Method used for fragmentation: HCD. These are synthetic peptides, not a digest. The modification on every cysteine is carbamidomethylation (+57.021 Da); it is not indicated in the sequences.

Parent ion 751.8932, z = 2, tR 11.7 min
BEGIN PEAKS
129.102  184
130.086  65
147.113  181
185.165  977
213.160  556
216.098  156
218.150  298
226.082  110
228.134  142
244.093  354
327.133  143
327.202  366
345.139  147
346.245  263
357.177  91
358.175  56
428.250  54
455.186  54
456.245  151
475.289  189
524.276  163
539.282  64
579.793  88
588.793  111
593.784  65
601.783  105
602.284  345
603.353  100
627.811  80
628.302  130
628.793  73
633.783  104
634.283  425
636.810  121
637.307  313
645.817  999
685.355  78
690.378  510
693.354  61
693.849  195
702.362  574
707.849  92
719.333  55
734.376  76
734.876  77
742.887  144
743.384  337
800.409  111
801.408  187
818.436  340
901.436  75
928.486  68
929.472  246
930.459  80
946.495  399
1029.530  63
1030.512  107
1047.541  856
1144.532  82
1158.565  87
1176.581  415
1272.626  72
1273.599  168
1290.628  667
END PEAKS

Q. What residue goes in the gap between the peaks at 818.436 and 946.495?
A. Gap 128.059: glutamine (Q), residue mass 128.059.

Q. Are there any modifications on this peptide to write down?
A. No modifications to list.

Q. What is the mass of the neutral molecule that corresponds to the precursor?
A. 1501.772 Da, obtained as 2 × (m/z − 1.00728).

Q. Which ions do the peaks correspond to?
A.
147.113 → y1 +K
218.150 → y2 +A
346.245 → y3 +K
475.289 → y4 +E
690.378 → y6 +SQ
818.436 → y7 +Q
946.495 → y8 +Q
1047.541 → y9 +T
524.276 → y9²⁺
1176.581 → y10 +E
588.793 → y10²⁺
1290.628 → y11 +N
645.817 → y11²⁺
702.362 → y12²⁺ +L
213.160 → b2 +VL
327.202 → b3 +N
456.245 → b4 +E
685.355 → b6 +TQ
129.102 → y1-H2O
130.086 → y1-NH3
801.408 → y7-NH3
928.486 → y8-H2O
929.472 → y8-NH3
1029.530 → y9-H2O
1030.512 → y9-NH3
1158.565 → y10-H2O
579.793 → y10-H2O²⁺
1272.626 → y11-H2O
1273.599 → y11-NH3
636.810 → y11-H2O²⁺
637.307 → y11-NH3²⁺
693.354 → y12-H2O²⁺
693.849 → y12-NH3²⁺
539.282 → b5-H2O
185.165 → a2
428.250 → a4
742.887 → prec-H2O²⁺
743.384 → prec-NH3²⁺
216.098 → internal QS
226.082 → internal NE-H2O
228.134 → internal LN
244.093 → internal NE
327.133 → internal NET-H2O
345.139 → internal NET
357.177 → internal LNE

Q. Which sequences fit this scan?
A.
1. VLNETQQSQEKAK (prob. 99%)

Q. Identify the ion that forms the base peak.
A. That peak, m/z 645.817, is y11²⁺: the last 11 residues (NETQQSQEKAK), charge 2+.

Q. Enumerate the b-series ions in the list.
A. b2, b3, b4 and b6.

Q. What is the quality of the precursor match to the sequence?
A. Computed m/z 751.8941, giving -1.2 ppm error.

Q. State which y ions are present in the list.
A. y1, y2, y3, y4, y6, y7, y8, y9, y10, y11 and y12.